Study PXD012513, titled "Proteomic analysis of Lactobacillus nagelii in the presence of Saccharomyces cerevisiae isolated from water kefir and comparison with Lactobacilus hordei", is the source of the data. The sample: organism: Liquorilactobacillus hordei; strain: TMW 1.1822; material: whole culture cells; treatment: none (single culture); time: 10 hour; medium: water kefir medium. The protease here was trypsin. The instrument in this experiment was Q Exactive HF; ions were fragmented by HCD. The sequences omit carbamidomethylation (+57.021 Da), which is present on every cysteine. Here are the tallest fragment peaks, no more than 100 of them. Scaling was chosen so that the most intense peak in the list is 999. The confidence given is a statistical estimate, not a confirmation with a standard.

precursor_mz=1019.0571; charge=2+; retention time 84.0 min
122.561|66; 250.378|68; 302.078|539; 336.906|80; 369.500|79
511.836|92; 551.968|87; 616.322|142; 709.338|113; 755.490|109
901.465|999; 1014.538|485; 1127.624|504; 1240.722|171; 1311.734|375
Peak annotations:
y9 901.465
y11 1127.624
y10 1014.538
y13 1311.734
y12 1240.722
y6 616.322
b8-NH3 709.338
Candidates, best first:
* AVNNNGGVALILPTSPAETAK	90%
Mass error: +4.6 ppm
Share of listed intensity explained: 71%
Source protein: Gamma-glutamyl-gamma-aminobutyrate hydrolase (BSQ49_09420, A0A3Q8CA13)
Location: 36-56
Taxon: Liquorilactobacillus hordei
Precursor neutral mass: 2036.100 Da
Order not fixed by the main ion series: A1-V8, P13-S15, P16-K21